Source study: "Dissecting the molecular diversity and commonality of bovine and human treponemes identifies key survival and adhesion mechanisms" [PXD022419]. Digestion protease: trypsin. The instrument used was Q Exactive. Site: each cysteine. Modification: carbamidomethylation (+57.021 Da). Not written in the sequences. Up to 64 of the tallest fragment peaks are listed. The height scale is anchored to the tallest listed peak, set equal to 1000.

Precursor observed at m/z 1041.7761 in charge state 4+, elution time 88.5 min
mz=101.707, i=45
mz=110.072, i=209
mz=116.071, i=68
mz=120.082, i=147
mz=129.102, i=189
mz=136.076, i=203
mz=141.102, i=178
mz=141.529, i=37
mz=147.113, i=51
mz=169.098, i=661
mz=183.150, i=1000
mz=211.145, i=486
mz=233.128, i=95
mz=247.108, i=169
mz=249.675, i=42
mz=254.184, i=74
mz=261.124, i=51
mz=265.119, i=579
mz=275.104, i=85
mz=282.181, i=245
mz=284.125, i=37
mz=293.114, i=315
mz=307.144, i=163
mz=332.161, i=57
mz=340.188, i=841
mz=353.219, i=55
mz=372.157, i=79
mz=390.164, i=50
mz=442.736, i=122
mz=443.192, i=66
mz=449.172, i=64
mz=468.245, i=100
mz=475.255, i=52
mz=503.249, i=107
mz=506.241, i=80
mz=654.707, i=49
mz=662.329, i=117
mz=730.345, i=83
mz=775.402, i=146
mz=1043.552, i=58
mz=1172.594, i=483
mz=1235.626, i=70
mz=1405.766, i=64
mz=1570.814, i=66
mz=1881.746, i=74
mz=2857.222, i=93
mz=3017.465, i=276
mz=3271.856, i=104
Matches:
1) EYAPIEYPAIADFDVTTALKDAAEGLNLPYHLGVAQCK	60%
Precursor neutral mass: 4163.075 Da
Peak identities: int. PIE at 340.19; a2 at 265.12; y10 at 1172.59; b2 at 293.11; y28 at 3017.47; int. API at 282.18; H immonium at 110.07; Y immonium at 136.08; y1-H2O at 129.10; y2 at 307.14; F immonium at 120.08; y7 at 775.40; y6 at 662.33; int. PIEY at 503.25; int. PAIAD at 468.25; b2-H2O at 275.10; y4 at 506.24; int. EYP-H2O at 372.16; y23++ at 1235.63; b4-H2O at 443.19; int. YAP at 332.16; int. PAIA at 353.22; y1 at 147.11; int. EYP at 390.16